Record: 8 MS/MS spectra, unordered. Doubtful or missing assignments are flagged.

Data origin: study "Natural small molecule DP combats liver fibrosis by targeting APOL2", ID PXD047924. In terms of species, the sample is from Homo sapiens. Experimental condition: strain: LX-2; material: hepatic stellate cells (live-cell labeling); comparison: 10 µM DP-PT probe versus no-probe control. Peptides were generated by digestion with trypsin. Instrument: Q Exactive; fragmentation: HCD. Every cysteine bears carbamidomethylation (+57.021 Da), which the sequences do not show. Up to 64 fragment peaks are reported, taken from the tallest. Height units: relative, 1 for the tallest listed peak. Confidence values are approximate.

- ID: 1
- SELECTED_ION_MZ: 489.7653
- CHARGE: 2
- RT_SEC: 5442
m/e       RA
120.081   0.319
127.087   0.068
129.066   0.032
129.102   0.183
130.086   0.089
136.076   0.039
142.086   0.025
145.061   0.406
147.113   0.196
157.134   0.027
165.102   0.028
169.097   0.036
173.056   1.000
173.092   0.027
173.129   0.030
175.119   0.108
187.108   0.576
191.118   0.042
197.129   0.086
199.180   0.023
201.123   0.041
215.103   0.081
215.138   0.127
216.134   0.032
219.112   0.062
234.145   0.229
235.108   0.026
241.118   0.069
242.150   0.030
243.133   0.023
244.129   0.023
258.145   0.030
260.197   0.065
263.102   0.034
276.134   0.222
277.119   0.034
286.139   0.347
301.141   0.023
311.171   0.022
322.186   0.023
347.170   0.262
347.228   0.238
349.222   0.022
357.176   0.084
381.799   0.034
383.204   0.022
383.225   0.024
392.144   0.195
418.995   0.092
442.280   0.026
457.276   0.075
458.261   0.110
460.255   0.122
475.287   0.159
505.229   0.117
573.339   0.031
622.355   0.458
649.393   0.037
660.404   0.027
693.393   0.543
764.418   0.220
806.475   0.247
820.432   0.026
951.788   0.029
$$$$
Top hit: (+43.01)-ELAFQISK
Match confidence: 90%
Theoretical neutral mass: 977.5182 Da
Bond coverage: 7 of 7
Assigned peaks:
- 173.056: b1+
- 693.393: y6+
- 622.355: y5+
- 145.061: a1+
- 286.139: b2+
- 120.081: imm F
- 347.170: internal-AFQ
- 806.475: y7+
- 347.228: y3+
- 234.145: y2+
- 276.134: internal-FQ
- 147.113: y1+
- 129.102: y1-H2O+
- 475.287: y4+
- 460.255: internal-LAFQ
- 458.261: y4-NH3+
- 130.086: y1-NH3+
- 357.176: b3+
- 457.276: y4-H2O+
- 219.112: internal-AF
- 191.118: internal-AF-CO
- 201.123: internal-IS
- 216.134: y2-H2O+
- 258.145: a2+
- 242.150: internal-QI
- 173.129: internal-IS-CO

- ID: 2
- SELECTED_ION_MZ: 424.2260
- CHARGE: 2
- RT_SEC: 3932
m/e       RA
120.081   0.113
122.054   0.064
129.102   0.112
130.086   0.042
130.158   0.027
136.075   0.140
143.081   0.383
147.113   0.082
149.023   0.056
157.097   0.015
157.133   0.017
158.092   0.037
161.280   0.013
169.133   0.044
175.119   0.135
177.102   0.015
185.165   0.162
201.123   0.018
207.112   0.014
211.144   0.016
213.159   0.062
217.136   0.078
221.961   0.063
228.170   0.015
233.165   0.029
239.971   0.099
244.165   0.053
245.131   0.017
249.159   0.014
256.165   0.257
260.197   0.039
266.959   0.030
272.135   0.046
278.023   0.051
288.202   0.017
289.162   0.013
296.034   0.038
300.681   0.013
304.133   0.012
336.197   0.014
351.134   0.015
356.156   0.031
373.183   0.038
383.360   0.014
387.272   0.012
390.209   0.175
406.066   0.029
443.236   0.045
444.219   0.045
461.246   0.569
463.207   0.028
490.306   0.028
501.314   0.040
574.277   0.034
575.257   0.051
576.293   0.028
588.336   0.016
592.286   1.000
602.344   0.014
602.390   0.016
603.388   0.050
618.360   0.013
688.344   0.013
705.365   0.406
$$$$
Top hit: (+43.01)-VLMATNR
Match confidence: 60%
Not ruled out: (+43.01)-VIMATNR - 30%
The sequence fits with Ile and with Leu.
Assigned peaks (best match):
- 592.286: y5+
- 461.246: y4+
- 705.365: y6+
- 143.081: b1+
- 256.165: b2+
- 390.209: y3+
- 175.119: y1+
- 217.136: internal-LM-CO
- 575.257: y5-NH3+
- 272.135: y2-NH3+
- 444.219: y4-NH3+
- 443.236: y4-H2O+
- 373.183: y3-NH3+
- 158.092: y1-NH3+
- 574.277: y5-H2O+
- 245.131: internal-LM
- 228.170: a2+
- 688.344: y6-NH3+
- 289.162: y2+
- 304.133: internal-MAT

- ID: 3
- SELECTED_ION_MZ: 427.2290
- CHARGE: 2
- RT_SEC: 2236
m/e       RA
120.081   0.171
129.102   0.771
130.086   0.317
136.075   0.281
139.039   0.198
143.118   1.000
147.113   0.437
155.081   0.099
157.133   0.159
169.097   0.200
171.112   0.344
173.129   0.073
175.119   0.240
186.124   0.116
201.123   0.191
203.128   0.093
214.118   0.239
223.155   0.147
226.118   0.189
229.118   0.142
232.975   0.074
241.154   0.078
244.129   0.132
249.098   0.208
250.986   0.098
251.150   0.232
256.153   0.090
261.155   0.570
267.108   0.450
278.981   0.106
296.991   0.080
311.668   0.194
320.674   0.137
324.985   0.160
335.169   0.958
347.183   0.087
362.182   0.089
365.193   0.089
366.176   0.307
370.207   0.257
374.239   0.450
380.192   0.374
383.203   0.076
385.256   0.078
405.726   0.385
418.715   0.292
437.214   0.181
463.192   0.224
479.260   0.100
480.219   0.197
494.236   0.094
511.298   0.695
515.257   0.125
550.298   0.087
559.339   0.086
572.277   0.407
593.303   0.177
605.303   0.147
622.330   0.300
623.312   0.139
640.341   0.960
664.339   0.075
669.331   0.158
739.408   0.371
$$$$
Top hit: (+43.01)-AVEHINK
Match confidence: 85%
Theoretical neutral mass: 852.4454 Da
Bond coverage: 6 of 6
Protein's organism: Homo sapiens
Assigned peaks:
- 640.341: y5+
- 129.102: y1-H2O+
- 511.298: y4+
- 261.155: y2+
- 374.239: y3+
- 147.113: y1+
- 380.192: internal-EHI
- 739.408: y6+
- 130.086: y1-NH3+
- 366.176: internal-VEH
- 622.330: y5-H2O+
- 418.715: p-NH3++
- 370.207: y6++
- 214.118: b2+
- 480.219: b4+
- 311.668: y5-H2O++
- 593.303: b5+
- 623.312: y5-NH3+
- 320.674: y5++
- 244.129: y2-NH3+
- 186.124: a2+
- 479.260: internal-VEHI
- 494.236: internal-EHIN
- 256.153: y4++
- 362.182: internal-EHI-H2O
- 365.193: internal-HIN

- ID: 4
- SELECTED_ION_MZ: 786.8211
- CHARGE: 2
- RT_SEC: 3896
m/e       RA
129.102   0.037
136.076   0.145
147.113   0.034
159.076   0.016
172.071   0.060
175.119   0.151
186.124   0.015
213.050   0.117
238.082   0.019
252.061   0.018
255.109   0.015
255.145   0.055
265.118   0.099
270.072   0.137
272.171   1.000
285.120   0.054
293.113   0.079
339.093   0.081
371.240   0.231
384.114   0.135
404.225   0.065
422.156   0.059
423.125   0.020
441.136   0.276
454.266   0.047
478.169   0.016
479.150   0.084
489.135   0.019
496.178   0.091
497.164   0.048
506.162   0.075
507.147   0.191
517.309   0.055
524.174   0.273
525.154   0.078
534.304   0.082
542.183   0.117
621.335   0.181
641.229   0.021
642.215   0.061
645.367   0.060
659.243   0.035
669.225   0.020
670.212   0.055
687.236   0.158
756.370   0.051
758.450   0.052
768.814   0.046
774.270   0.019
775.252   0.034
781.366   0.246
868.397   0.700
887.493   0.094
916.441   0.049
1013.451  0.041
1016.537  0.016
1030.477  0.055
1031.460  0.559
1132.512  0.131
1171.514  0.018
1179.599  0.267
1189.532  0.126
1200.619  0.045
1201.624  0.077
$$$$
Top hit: DN(-17.03)GNGTYSCSYVPR
Match confidence: 70%
Assigned peaks:
- 272.171: y2+
- 868.397: y7+
- 1031.460: y8+
- 441.136: b5+
- 524.174: b6-H2O+
- 781.366: y6+
- 371.240: y3+
- 621.335: y5+
- 687.236: b7-H2O+
- 175.119: y1+
- 136.076: imm Y
- 270.072: b3+
- 384.114: b4+
- 1132.512: y9+
- 1189.532: y10+
- 213.050: b2+
- 542.183: b6+
- 265.118: internal-TY
- 534.304: y4+
- 525.154: b6-NH3+
- 172.071: internal-GN
- 255.145: y2-NH3+
- 1013.451: y8-H2O+
- 775.252: b8-NH3+
- 423.125: b5-H2O+
- 774.270: b8-H2O+
- 252.061: b3-H2O+
- 1171.514: y10-H2O+
- 159.076: internal-GT

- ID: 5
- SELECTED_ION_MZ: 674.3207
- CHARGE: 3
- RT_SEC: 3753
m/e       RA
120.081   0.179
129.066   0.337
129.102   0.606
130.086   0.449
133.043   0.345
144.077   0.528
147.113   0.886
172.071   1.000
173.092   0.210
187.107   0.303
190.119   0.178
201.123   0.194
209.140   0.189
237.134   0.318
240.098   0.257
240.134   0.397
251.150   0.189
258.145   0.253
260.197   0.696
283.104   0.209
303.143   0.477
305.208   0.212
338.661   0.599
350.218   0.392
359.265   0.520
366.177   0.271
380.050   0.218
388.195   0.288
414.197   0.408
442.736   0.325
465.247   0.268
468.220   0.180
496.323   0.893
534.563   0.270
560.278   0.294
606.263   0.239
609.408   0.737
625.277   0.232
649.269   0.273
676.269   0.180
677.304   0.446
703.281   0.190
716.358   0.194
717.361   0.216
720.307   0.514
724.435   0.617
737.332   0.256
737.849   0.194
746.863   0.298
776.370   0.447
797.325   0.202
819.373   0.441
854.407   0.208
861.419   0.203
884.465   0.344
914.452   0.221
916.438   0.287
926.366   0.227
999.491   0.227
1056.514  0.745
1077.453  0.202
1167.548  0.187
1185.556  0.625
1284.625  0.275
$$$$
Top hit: (+43.01)-QQTQHAVEGDCDIHVLK
Match confidence: 80%
Assigned peaks:
- 172.071: b1+
- 496.323: y4+
- 147.113: y1+
- 1056.514: y9+
- 609.408: y5+
- 260.197: y2+
- 1185.556: y10+
- 724.435: y6+
- 129.102: y1-H2O+
- 144.077: a1+
- 359.265: y3+
- 720.307: b6-NH3+
- 130.086: y1-NH3+
- 819.373: b7-NH3+
- 350.218: internal-IHV
- 133.043: imm C(cam)
- 884.465: y7+
- 442.736: y7++
- 237.134: internal-HV
- 746.863: y13++
- 916.438: y16-H2O++
- 1284.625: y11+
- 649.269: b11++
- 366.177: internal-DIH
- 465.247: internal-DIHV
- 737.332: b6+
- 999.491: y8+
- 305.208: y5++
- 283.104: b2-NH3+
- 861.419: y15++
- 251.150: internal-IH
- 209.140: internal-HV-CO
- 1167.548: y10-H2O+

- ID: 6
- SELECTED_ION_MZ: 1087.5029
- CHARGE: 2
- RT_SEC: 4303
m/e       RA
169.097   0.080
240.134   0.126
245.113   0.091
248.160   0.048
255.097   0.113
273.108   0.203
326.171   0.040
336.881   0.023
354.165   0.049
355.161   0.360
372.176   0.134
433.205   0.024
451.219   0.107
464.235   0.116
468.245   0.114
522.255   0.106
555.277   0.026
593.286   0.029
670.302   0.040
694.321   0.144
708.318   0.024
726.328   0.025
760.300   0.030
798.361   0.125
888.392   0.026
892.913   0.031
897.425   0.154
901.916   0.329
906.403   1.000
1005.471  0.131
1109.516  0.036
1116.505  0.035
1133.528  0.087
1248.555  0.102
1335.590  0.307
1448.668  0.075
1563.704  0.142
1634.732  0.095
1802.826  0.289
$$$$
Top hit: E(+14.02)EVPAADLSDQVPDTESETK
Match confidence: 45%
Not ruled out: EE(+14.02)VPAADLSDQVPDTESETK - 45%
Same sequence; the site is what is uncertain.
Protein's organism: Bos taurus
Assigned peaks (best match):
- 906.403: y8+
- 355.161: internal-PAAD
- 901.916: y17++
- 1335.590: y12+
- 1802.826: y17+
- 273.108: b2+
- 694.321: y6+
- 1563.704: y14+
- 372.176: b3+
- 1005.471: y9+
- 240.134: internal-PAA
- 464.235: y4+
- 468.245: internal-PAADL
- 255.097: b2-H2O+
- 451.219: b4-H2O+
- 522.255: b5-H2O+
- 1248.555: y11+
- 1634.732: y15+
- 245.113: a2+
- 1133.528: y10+
- 169.097: internal-PA
- 1448.668: y13+
- 354.165: b3-H2O+
- 248.160: y2+
- 326.171: internal-EVP
- 1116.505: y10-NH3+
- 892.913: y17-H2O++
- 888.392: y8-H2O+
- 555.277: internal-PAADLS
- 726.328: b7+
- 708.318: b7-H2O+

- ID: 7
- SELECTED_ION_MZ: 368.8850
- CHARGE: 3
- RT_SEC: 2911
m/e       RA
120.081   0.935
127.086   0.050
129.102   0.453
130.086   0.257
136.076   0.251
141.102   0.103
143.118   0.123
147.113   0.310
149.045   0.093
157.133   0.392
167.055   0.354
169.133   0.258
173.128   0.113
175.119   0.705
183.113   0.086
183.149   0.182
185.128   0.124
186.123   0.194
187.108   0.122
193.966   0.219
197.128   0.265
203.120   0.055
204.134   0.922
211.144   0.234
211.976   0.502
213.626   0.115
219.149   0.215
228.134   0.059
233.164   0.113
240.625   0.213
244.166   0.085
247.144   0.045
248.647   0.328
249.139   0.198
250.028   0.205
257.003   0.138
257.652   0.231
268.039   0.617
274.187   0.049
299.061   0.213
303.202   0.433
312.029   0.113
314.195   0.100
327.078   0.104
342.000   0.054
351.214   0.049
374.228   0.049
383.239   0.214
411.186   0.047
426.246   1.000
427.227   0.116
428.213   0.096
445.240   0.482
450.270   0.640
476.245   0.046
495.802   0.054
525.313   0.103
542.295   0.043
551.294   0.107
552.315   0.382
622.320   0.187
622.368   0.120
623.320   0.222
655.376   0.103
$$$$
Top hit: NTK(+14.02)SPLFVGK
Match confidence: 85%
Theoretical neutral mass: 1103.6339 Da
Bond coverage: 7 of 9
Protein's organism: Bos taurus
Assigned peaks:
- 120.081: imm F
- 204.134: y2+
- 450.270: y4+
- 445.240: b4+
- 129.102: y1-H2O+
- 303.202: y3+
- 147.113: y1+
- 130.086: y1-NH3+
- 186.123: y2-H2O+
- 187.108: y2-NH3+
- 427.227: b4-H2O+
- 655.376: b6+
- 428.213: b4-NH3+
- 495.802: y9++
- 542.295: b5+

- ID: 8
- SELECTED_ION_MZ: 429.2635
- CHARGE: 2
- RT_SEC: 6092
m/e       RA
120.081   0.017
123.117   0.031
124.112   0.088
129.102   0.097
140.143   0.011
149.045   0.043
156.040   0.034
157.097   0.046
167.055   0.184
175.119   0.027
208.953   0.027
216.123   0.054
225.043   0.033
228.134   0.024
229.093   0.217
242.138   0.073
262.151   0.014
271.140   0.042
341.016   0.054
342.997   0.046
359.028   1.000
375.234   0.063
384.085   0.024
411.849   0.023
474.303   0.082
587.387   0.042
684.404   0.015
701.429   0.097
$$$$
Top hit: (+43.01)-INLVLSR
Match confidence: 90%
Theoretical neutral mass: 856.5131 Da
Bond coverage: 6 of 6
Assigned peaks:
- 129.102: a1+
- 701.429: y6+
- 474.303: y4+
- 375.234: y3+
- 157.097: b1+
- 271.140: b2+
- 587.387: y5+
- 175.119: y1+
- 684.404: y6-NH3+
- 262.151: y2+